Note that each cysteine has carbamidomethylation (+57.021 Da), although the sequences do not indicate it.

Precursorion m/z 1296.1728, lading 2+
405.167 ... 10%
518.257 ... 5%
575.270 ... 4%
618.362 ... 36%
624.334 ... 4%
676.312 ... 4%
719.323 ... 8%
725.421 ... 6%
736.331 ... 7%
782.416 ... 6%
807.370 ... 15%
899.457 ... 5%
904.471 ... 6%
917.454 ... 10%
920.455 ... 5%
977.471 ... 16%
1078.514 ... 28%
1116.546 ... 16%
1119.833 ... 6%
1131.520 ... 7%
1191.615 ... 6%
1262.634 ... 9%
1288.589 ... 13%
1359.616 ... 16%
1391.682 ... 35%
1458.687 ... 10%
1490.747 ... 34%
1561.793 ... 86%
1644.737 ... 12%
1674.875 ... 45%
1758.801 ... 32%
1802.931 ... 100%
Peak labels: 518.257 y5; 736.331 y6; 807.370 y7; 920.455 y8; 977.471 y9; 1078.514 y10; 1191.615 y11; 1262.634 y12; 1391.682 y13; 1490.747 y14; 1561.793 y15; 1674.875 y16; 1802.931 y18; 405.167 b3; 575.270 b5; 676.312 b6; 917.454 b9; 782.416 b8-CH4SO; 899.457 b9-H2O
Peptide: WAM(+15.99)LGTLGAIAVEALTGIAW(+31.99)QDAGK
Reliability: 0.70
Could also be: W(+15.99)AMLGTLGAIAVEALTGIAW(+31.99)QDAGK (confidence 0.20)

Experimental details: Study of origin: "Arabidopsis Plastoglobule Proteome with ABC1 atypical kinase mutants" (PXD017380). The biological source of the sample is Arabidopsis thaliana. Conditions of this sample: strain: Col-0; time: 2.5 weeks growth; medium: soil, 16 hour photoperiod. Proteolytic enzyme: trypsin. The measurements were made on Q Exactive.